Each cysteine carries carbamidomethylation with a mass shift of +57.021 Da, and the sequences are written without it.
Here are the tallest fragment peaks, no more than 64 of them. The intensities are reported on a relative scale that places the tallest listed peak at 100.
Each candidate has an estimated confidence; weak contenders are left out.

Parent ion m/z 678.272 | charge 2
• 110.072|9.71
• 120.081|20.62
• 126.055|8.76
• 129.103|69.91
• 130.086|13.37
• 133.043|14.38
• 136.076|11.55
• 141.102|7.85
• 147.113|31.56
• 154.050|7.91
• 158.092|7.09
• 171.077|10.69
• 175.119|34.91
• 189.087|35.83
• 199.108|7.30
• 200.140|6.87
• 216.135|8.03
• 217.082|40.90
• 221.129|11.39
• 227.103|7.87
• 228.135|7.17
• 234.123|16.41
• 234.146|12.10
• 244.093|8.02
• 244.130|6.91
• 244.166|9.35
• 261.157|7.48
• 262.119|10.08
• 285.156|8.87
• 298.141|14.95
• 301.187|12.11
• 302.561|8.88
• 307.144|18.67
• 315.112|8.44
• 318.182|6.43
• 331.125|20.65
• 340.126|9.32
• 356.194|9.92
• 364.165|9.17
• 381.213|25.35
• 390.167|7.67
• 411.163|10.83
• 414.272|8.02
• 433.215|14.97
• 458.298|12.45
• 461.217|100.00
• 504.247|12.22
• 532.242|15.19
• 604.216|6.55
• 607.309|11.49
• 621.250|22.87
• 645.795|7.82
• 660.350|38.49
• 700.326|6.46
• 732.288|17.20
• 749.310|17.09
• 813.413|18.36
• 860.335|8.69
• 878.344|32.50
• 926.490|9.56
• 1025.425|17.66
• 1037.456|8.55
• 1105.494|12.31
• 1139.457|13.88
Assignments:
147.113	y1
307.144	y2
364.165	y3
461.217	y4
621.250	y5
749.310	y6
878.344	y7
1025.425	y8
1139.457	y9
217.082	b2
331.125	b3
129.103	y1-H2O
130.086	y1-NH3
604.216	y5-NH3
732.288	y6-NH3
860.335	y7-H2O
189.087	a2
234.123	internal-NF-CO
244.093	internal-EN
262.119	internal-NF
315.112	internal-CPG
120.081	immonium F
133.043	immonium C(cam)
Rank 1: SENFEQCPGCK (99%)
Explained intensity: 54%
Organism: Tenebrio molitor
Precursor neutral mass: 1354.529 Da

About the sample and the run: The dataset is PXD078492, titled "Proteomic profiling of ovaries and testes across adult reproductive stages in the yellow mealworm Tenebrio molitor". The analysed material came from Tenebrio molitor. Sample details: material: ovary; time: 1 days post-eclosion. Protein digestion was performed with trypsin. Peptides were fragmented with HCD and the spectra were recorded on Q Exactive HF.